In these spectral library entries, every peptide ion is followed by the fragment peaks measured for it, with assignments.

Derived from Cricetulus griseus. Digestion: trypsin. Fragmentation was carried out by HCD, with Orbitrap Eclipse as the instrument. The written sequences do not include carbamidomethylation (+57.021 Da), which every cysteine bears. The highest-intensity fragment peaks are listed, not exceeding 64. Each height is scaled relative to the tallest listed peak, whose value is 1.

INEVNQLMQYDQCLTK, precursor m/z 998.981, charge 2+
pic 175.119 / 0.04
pic 181.627 / 0.04
pic 183.113 / 0.08
pic 201.124 / 0.04
pic 211.108 / 0.10 "b2-NH3"
pic 226.083 / 0.06 "int NE-H2O"
pic 228.135 / 0.42 "b2"
pic 243.109 / 0.16 "int NQ"
pic 244.093 / 0.27 "int NE"
pic 248.161 / 0.17 "y2"
pic 325.151 / 0.08 "int NEV-H2O"
pic 329.183 / 0.04 "a3"
pic 339.167 / 0.06 "b3-H2O"
pic 340.151 / 0.10 "b3-NH3"
pic 342.178 / 0.08 "int VNQ"
pic 343.162 / 0.22 "int NEV"
pic 356.194 / 0.15 "int NQL"
pic 357.178 / 0.83 "b3"
pic 361.245 / 0.09 "y3"
pic 393.214 / 0.04
pic 410.241 / 0.04
pic 411.225 / 0.10
pic 428.251 / 0.07 "a4"
pic 438.235 / 0.04 "b4-H2O"
pic 439.219 / 0.07 "b4-NH3"
pic 453.210 / 0.04
pic 455.262 / 0.04 "int VNQL"
pic 456.246 / 0.17 "b4"
pic 457.205 / 0.05 "int NEVN"
pic 470.262 / 0.04
pic 471.220 / 0.05 "int EVNQ"
pic 521.276 / 0.24 "y4"
pic 553.263 / 0.08 "b5-NH3"
pic 570.290 / 0.10 "b5"
pic 585.264 / 0.05
pic 631.325 / 0.04 "y5-H2O"
pic 632.310 / 0.09 "y5-NH3"
pic 649.335 / 0.29 "y5"
pic 653.326 / 0.05
pic 664.297 / 0.08
pic 681.322 / 0.20 "b6-NH3"
pic 698.348 / 0.18 "b6"
pic 764.362 / 0.31 "y6"
pic 766.410 / 0.04
pic 777.382 / 0.04
pic 794.406 / 0.09 "b7-NH3"
pic 811.432 / 0.11 "b7"
pic 927.426 / 0.50 "y7"
pic 1037.475 / 0.09 "y8-H2O"
pic 1038.462 / 0.21 "y8-NH3"
pic 1055.484 / 0.47 "y8"
pic 1149.485 / 0.04
pic 1169.504 / 0.04 "y9-NH3"
pic 1186.524 / 1.00 "y9"
pic 1282.583 / 0.04 "y10-NH3"
pic 1299.608 / 0.50 "y10"
pic 1410.641 / 0.13 "y11-NH3"
pic 1427.667 / 0.17 "y11"
pic 1506.672 / 0.05
pic 1524.685 / 0.10 "y12-NH3"
pic 1541.709 / 0.51 "y12"
pic 1640.777 / 0.12 "y13"
pic 1641.779 / 0.14 "y13 isotope"
pic 1769.823 / 0.04 "y14"
Conf.: near certain

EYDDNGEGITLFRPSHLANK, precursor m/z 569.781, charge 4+
pic 159.077 / 0.04 "int GE-CO"
pic 171.113 / 0.21 "int GI"
pic 185.056 / 0.06
pic 187.072 / 0.05 "int GE"
pic 187.144 / 0.06
pic 203.067 / 0.04 "int DD-CO"
pic 231.062 / 0.06 "int DD"
pic 247.108 / 0.39
pic 261.156 / 0.09 "y2"
pic 265.119 / 0.17 "a2"
pic 275.103 / 0.13 "b2-H2O"
pic 332.194 / 0.09 "y3"
pic 390.131 / 0.09 "b3-H2O"
pic 390.200 / 0.06
pic 428.580 / 0.10 "y11 3+"
pic 445.278 / 0.06 "y4"
pic 459.152 / 0.04
pic 460.707 / 0.03
pic 461.766 / 0.04 "y8 2+"
pic 474.704 / 0.08
pic 498.341 / 0.04
pic 503.284 / 0.04
pic 505.157 / 0.03 "b4-H2O"
pic 517.249 / 0.03
pic 531.247 / 0.07
pic 531.748 / 0.08
pic 535.300 / 0.24 "y9 2+"
pic 588.290 / 0.03
pic 591.842 / 0.25 "y10 2+"
pic 633.360 / 0.06 "y11-H2O 2+"
pic 633.856 / 0.09 "y11-NH3 2+"
pic 636.983 / 0.03
pic 642.366 / 1.00 "y11 2+"
pic 663.330 / 0.06
pic 669.000 / 0.08
pic 669.334 / 0.65
pic 676.222 / 0.06 "b6-H2O"
pic 698.908 / 0.10 "y12 2+"
pic 702.363 / 0.12
pic 718.413 / 0.04 "y13-H2O 2+"
pic 718.910 / 0.07 "y13-NH3 2+"
pic 727.419 / 0.63 "y13 2+"
pic 735.859 / 0.04
pic 766.422 / 0.06 "y7"
pic 791.940 / 0.08 "y14 2+"
pic 803.887 / 0.06
pic 804.389 / 0.11
pic 820.451 / 0.13 "y15 2+"
pic 825.443 / 0.03
pic 831.422 / 0.12
pic 839.454 / 0.04
pic 860.935 / 0.05
pic 863.275 / 0.04 "b8-NH3"
pic 868.960 / 0.04 "y16-NH3 2+"
pic 880.297 / 0.03 "b8"
pic 911.453 / 0.09
pic 944.506 / 0.12
pic 952.538 / 0.04
pic 954.470 / 0.04
pic 954.970 / 0.13
pic 1003.497 / 0.17
pic 1023.575 / 0.04
pic 1057.591 / 0.03
pic 1058.592 / 0.03
Conf.: near certain

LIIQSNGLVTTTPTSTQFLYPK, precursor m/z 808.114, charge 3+
pic 171.113 / 0.11
pic 175.119 / 0.24
pic 181.620 / 0.13
pic 181.629 / 0.31
pic 185.092 / 0.10
pic 185.129 / 0.12
pic 185.165 / 0.12
pic 199.108 / 0.13
pic 199.181 / 0.38 "a2"
pic 201.124 / 0.16
pic 215.140 / 0.13
pic 219.113 / 0.09
pic 226.119 / 0.11
pic 226.155 / 0.09 "y2-H2O"
pic 227.103 / 0.17
pic 227.176 / 0.50 "b2"
pic 235.108 / 0.09
pic 242.151 / 0.19
pic 244.166 / 0.45 "y2"
pic 272.176 / 0.11
pic 282.182 / 0.14
pic 302.119 / 0.14
pic 340.260 / 0.10 "b3"
pic 341.220 / 0.22
pic 356.146 / 0.10
pic 393.251 / 0.12
pic 407.231 / 0.28 "y3"
pic 415.203 / 0.18
pic 416.206 / 0.25
pic 469.787 / 0.10
pic 483.223 / 0.09
pic 537.316 / 0.14
pic 552.828 / 0.09
pic 553.329 / 0.09
pic 562.274 / 0.18
pic 563.275 / 0.37
pic 591.317 / 0.31 "y10 2+"
pic 595.327 / 0.12
pic 610.320 / 0.17
pic 617.327 / 0.21
pic 617.828 / 0.28
pic 698.857 / 0.10
pic 699.357 / 0.13
pic 726.417 / 0.13 "b7"
pic 758.389 / 0.09
pic 777.362 / 0.15
pic 795.441 / 0.11 "y6"
pic 798.908 / 0.09
pic 839.502 / 0.24 "b8"
pic 882.434 / 0.11
pic 938.467 / 0.14
pic 938.575 / 0.12 "b9"
pic 958.578 / 0.15
pic 983.530 / 0.09 "y8"
pic 1006.481 / 0.12
pic 1052.985 / 0.09
pic 1084.575 / 0.18 "y9"
pic 1100.524 / 0.17
pic 1120.521 / 0.12
pic 1181.627 / 1.00 "y10"
pic 1189.655 / 0.18
pic 1219.619 / 0.12
pic 1233.647 / 0.26
pic 1282.677 / 0.16 "y11"
Conf.: near certain

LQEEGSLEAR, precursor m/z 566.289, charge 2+
pic 110.071 / 0.02
pic 129.102 / 0.10
pic 130.086 / 0.03
pic 131.118 / 0.18
pic 136.076 / 0.03
pic 147.113 / 0.06
pic 157.097 / 0.02
pic 157.134 / 0.03
pic 175.119 / 0.06 "y1"
pic 197.104 / 0.02
pic 197.129 / 0.03
pic 199.181 / 0.11
pic 208.072 / 0.03
pic 208.097 / 0.04
pic 214.155 / 0.05 "a2"
pic 225.099 / 0.17
pic 225.124 / 0.15 "b2-NH3"
pic 226.119 / 0.03
pic 227.176 / 0.04
pic 241.082 / 0.04
pic 242.150 / 0.36 "b2"
pic 244.130 / 0.02
pic 246.156 / 0.10 "y2"
pic 258.109 / 0.03 "int QE"
pic 261.156 / 0.05
pic 338.183 / 0.06
pic 354.167 / 0.02 "b3-NH3"
pic 371.194 / 0.07 "b3"
pic 375.200 / 0.06 "y3"
pic 424.226 / 0.03
pic 466.240 / 0.02
pic 488.284 / 0.05 "y4"
pic 499.240 / 0.02
pic 500.739 / 0.17 "y9-H2O 2+"
pic 509.745 / 0.03 "y9 2+"
pic 514.274 / 0.03
pic 517.258 / 0.06
pic 522.778 / 0.04
pic 537.304 / 0.02
pic 548.770 / 0.04
pic 557.278 / 0.09 "precursor-H2O 2+"
pic 575.316 / 0.05 "y5"
pic 595.285 / 0.03
pic 632.338 / 0.27 "y6"
pic 661.343 / 0.06
pic 666.348 / 0.02
pic 692.834 / 0.02
pic 743.370 / 0.02 "y7-H2O"
pic 748.352 / 0.02
pic 758.348 / 0.04
pic 760.413 / 0.02
pic 761.380 / 0.28 "y7"
pic 777.326 / 0.03
pic 794.405 / 0.04
pic 833.412 / 0.04
pic 847.444 / 0.03
pic 871.432 / 0.02
pic 872.414 / 0.09 "y8-H2O"
pic 890.422 / 1.00 "y8"
pic 904.449 / 0.15
pic 907.489 / 0.11
pic 1001.455 / 0.14 "y9-NH3"
pic 1018.482 / 0.04 "y9"
pic 1033.507 / 0.02
Conf.: near certain

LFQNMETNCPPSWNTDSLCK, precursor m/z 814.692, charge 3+
pic 159.092 / 0.02 "Imm-W"
pic 181.623 / 0.02
pic 183.149 / 0.03
pic 211.144 / 0.02
pic 216.098 / 0.02
pic 233.096 / 0.05
pic 233.165 / 0.05 "a2"
pic 261.091 / 0.19
pic 261.160 / 0.03 "b2"
pic 282.182 / 0.03
pic 298.140 / 0.07
pic 307.144 / 0.06 "y2"
pic 330.113 / 0.29
pic 348.123 / 0.20
pic 355.071 / 0.04
pic 371.230 / 0.23
pic 389.219 / 0.02 "b3"
pic 401.186 / 0.10
pic 417.214 / 0.07
pic 419.197 / 0.07 "y7 2+"
pic 429.181 / 0.18
pic 445.209 / 0.13
pic 447.192 / 0.03
pic 498.222 / 0.02
pic 507.261 / 0.05 "y4"
pic 518.299 / 0.05
pic 542.263 / 0.02
pic 572.342 / 0.15
pic 591.824 / 0.32
pic 604.276 / 0.04 "y10 2+"
pic 613.300 / 0.05
pic 622.288 / 0.03 "y5"
pic 634.304 / 0.03 "b5"
pic 641.358 / 0.03
pic 643.799 / 0.04 "y11-H2O 2+"
pic 652.803 / 0.42 "y11 2+"
pic 685.426 / 0.06
pic 698.389 / 0.05
pic 708.368 / 0.03
pic 723.336 / 0.04 "y6"
pic 726.384 / 0.15
pic 763.346 / 0.03 "b6"
pic 798.344 / 0.03
pic 800.453 / 0.04
pic 805.918 / 0.02
pic 837.380 / 0.08 "y7"
pic 915.481 / 0.03
pic 972.502 / 0.13
pic 1009.538 / 0.03
pic 1023.459 / 0.06 "y8"
pic 1036.532 / 0.02
pic 1038.509 / 0.04
pic 1085.585 / 0.06
pic 1110.490 / 0.06 "y9"
pic 1120.556 / 0.03
pic 1121.448 / 0.03 "b9-NH3"
pic 1138.468 / 0.05 "b9"
pic 1164.629 / 0.03
pic 1182.639 / 1.00
pic 1207.544 / 0.16 "y10"
pic 1286.587 / 0.02 "y11-H2O"
pic 1287.586 / 0.03 "y11-H2O isotope"
pic 1304.596 / 0.18 "y11"
pic 1368.740 / 0.05
Conf.: near certain